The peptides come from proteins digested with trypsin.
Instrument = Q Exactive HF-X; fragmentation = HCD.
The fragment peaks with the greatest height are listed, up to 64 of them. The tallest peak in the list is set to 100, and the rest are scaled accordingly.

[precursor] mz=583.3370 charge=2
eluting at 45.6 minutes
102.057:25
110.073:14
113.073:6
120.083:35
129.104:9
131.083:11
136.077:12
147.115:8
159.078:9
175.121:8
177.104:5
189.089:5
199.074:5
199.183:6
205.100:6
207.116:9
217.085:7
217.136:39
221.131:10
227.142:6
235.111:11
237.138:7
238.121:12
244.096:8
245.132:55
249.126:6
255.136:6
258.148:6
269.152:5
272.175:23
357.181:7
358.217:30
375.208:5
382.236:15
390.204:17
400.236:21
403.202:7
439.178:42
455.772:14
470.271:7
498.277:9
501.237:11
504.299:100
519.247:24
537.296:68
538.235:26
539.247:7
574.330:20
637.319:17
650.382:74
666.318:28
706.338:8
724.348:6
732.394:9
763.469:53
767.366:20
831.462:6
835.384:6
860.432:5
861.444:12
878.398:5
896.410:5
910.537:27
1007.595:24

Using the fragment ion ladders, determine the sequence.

Precursor m/z = 583.3370, charge = 2+, neutral mass = 1164.659 Da.

Beginning at water plus a proton (19.018), read the y ions from the C-terminus:
y1 175.121: +156.103 = R
y2 272.175: +97.054 = P
y3 400.236: +128.061 = Q
y4 537.296: +137.060 = H
y5 650.382: +113.086 = L/I
y6 763.469: +113.087 = L/I
y7 910.537: +147.068 = F
y8 1007.595: +97.058 = P
Beyond the last y ion, up to the whole peptide (MH+): 158.07 = a gap consistent with A + S, or G + T

The b ions, taken from the N-terminus, build up from a proton (1.007):
b? 159.078: +158.071 = a gap consistent with A + S, or G + T
b? 403.202: +244.124 = a gap consistent with F + P, or L/I + M

Sequence with mass gaps: [gap 158.071]PFLLHQPR. L stands for leucine or isoleucine, which have the same mass.

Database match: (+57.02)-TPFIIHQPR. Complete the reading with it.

(+57.02)-T accounts for the 158.071 gap (calc. 158.069).
Total: 1164.640 Da calculated, 1164.659 Da from the precursor.

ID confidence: 90%
Fragment assignments: y8^2 (504.30) | y5 (650.38) | y4 (537.30) | int(PF) (245.13) | y6 (763.47) | int(PF-28) (217.14) | imm F (120.08) | int(PFI) (358.22) | y7 (910.54) | y8 (1007.60) | y2 (272.18) | y3 (400.24) | precursor-18^2 (574.33) | y6^2 (382.24) | y7^2 (455.77) | imm H (110.07) | b2-18 (238.12) | a1 (131.08) | b4-18 (498.28) | b1 (159.08) | y1 (175.12) | b3 (403.20) | a3 (375.21) | y4^2 (269.15)